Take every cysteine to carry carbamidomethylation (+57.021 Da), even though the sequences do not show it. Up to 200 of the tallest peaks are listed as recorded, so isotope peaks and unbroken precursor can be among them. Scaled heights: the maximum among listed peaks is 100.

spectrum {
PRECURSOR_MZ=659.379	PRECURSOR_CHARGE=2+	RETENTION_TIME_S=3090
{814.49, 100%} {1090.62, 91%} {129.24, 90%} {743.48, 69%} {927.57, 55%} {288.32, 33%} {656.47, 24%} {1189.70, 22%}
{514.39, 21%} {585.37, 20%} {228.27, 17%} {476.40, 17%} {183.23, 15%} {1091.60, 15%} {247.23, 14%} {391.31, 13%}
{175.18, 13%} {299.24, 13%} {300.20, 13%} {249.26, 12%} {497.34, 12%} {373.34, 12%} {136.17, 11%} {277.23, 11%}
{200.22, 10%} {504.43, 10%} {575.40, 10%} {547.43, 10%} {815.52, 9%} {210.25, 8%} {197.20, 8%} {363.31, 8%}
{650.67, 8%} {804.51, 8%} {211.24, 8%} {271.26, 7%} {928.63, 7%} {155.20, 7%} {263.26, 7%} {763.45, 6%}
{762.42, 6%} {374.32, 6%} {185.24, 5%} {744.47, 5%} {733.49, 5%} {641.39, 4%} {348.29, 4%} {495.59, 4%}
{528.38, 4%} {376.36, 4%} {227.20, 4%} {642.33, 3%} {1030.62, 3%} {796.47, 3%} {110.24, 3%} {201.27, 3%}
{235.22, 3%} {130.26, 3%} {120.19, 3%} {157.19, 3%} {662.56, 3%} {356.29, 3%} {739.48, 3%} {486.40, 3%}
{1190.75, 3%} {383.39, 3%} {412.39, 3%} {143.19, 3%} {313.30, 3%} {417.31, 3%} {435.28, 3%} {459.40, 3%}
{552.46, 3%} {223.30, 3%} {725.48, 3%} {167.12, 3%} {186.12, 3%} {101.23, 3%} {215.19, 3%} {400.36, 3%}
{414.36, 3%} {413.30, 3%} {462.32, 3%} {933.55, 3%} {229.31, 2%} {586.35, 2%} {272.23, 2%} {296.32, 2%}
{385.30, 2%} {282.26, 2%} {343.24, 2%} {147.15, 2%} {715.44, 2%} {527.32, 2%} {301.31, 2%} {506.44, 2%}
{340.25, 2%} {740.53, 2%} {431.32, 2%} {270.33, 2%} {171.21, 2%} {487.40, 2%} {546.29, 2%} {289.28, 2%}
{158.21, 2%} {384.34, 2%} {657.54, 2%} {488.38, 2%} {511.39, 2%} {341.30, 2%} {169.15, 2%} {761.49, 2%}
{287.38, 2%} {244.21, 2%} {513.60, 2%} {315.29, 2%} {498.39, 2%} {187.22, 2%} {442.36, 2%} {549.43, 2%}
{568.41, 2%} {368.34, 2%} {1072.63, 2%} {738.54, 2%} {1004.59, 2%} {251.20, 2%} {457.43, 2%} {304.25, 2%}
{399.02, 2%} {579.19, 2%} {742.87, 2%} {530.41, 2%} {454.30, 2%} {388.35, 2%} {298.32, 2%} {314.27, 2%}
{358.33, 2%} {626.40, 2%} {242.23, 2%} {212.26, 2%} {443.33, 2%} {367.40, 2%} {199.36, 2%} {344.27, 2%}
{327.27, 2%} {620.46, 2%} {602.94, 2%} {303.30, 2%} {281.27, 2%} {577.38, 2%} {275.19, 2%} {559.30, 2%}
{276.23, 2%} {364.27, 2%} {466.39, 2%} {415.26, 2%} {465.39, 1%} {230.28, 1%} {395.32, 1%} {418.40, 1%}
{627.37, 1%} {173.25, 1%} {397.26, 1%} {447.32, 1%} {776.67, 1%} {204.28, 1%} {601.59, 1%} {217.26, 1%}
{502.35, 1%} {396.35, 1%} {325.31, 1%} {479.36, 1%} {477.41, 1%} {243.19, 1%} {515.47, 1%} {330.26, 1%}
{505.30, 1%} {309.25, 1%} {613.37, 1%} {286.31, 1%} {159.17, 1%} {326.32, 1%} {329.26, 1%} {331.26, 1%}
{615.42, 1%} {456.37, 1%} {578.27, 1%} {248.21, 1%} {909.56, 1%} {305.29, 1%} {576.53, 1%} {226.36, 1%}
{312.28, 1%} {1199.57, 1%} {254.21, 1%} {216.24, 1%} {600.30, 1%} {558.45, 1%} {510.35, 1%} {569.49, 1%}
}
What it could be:
1) KVYLASAAPEIR (confidence 99%)
Chemical formula: C60H100N16O17
Calculated mass: 1316.7452 Da
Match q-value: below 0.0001
Observed mass: 1316.743 Da
Stretches of unproven order: none
Annotation:
* 814.49 = y8
* 1090.62 = y10
* 743.48 = y7
* 927.57 = y9
* 288.32 = y2
* 656.47 = y6
* 1189.70 = y11
* 514.39 = y4
* 585.37 = y5
* 228.27 = b2
* 476.40 = a4
* 1091.60 = y10 iso1
* 391.31 = b3
* 175.18 = y1
* 497.34 = y4-NH3
* 373.34 = b3-H2O
* 136.17 = Y immonium
* 200.22 = a2
* 504.43 = b4
* 575.40 = b5
* 547.43 = a5
* 815.52 = y8 iso1
* 210.25 = b2-H2O
* 363.31 = a3
* 650.67 = precursor-H2O 2+
* 804.51 = b8
* 271.26 = y2-NH3
* 928.63 = y9 iso1
* 744.47 = y7 iso1
* 733.49 = b7
* 1030.62 = b10
* 796.47 = y8-H2O
* 157.19 = y1-H2O
* 662.56 = b6
* 486.40 = b4-H2O
* 1190.75 = y11 iso1
* 417.31 = y3
* 725.48 = y7-H2O
* 101.23 = a1
* 400.36 = y3-NH3
* 586.35 = y5 iso1
* 715.44 = b7-H2O
* 270.33 = y2-H2O
* 657.54 = y6 iso1
* 498.39 = y4-NH3 iso1
* 515.47 = y4 iso1
* 505.30 = b4 iso1
* 576.53 = b5 iso1

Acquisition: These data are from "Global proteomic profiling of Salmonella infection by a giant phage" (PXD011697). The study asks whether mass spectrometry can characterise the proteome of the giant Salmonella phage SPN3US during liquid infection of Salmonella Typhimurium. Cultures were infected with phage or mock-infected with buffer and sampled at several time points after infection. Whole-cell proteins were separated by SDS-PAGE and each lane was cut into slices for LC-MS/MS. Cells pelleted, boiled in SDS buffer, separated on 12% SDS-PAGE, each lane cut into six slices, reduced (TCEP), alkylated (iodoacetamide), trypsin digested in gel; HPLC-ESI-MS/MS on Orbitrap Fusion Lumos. Experimental condition: organism: Salmonella enterica serovar Typhimurium; material: cells; medium: M9CA medium with glucose. Protein cleavage by trypsin. Mass spectrometer used: Orbitrap Fusion Lumos. Low-resolution MS/MS; allow 0.5 m/z on fragment masses.